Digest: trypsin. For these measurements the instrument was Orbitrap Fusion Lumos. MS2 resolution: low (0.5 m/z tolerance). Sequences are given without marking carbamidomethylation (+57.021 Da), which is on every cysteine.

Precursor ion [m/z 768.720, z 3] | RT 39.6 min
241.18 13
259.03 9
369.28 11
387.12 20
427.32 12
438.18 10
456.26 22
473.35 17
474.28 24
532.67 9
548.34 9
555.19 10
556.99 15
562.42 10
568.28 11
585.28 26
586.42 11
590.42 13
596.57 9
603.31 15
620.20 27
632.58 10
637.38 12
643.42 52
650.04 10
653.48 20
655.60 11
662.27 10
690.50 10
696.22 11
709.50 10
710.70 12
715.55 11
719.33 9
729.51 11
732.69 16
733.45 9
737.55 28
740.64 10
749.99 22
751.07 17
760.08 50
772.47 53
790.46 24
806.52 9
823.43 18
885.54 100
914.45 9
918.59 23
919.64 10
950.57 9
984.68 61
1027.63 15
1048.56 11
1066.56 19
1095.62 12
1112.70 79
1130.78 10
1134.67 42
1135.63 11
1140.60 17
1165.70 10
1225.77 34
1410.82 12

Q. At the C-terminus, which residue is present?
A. R (arginine).

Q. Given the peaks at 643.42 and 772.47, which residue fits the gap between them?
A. gap=129.05; residue=glutamate (E); residue mass=129.04

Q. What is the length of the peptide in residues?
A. A total of 21 residues.

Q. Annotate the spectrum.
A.
* 473.35 = y4
* 586.42 = y5
* 643.42 = y6
* 772.47 = y7
* 885.54 = y8
* 984.68 = y9
* 1112.70 = y10
* 556.99 = y10++
* 1225.77 = y11
* 1410.82 = y13
* 259.03 = b2
* 387.12 = b3
* 474.28 = b4
* 603.31 = b5
* 823.43 = b7
* 710.70 = b13++
* 1095.62 = y10-NH3
* 950.57 = y18-H2O++
* 241.18 = b2-H2O
* 369.28 = b3-H2O
* 585.28 = b5-H2O
* 456.26 = b4-H2O or y4-NH3

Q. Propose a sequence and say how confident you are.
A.
* (+42.01)-SEQSEYGAGQIQVLEGLQAVR	99%

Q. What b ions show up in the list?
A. b2, b3, b4, b5, b7 and b13.

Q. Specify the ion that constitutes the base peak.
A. The signal at m/z 885.54 is annotated y8: the last 8 residues (LEGLQAVR), charge 1+.

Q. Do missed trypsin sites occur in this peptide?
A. Missed sites: 0.

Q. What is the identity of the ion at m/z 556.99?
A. m/z: 556.99 | Ion: y10++ | Description: the last 10 residues (QVLEGLQAVR), charge 2+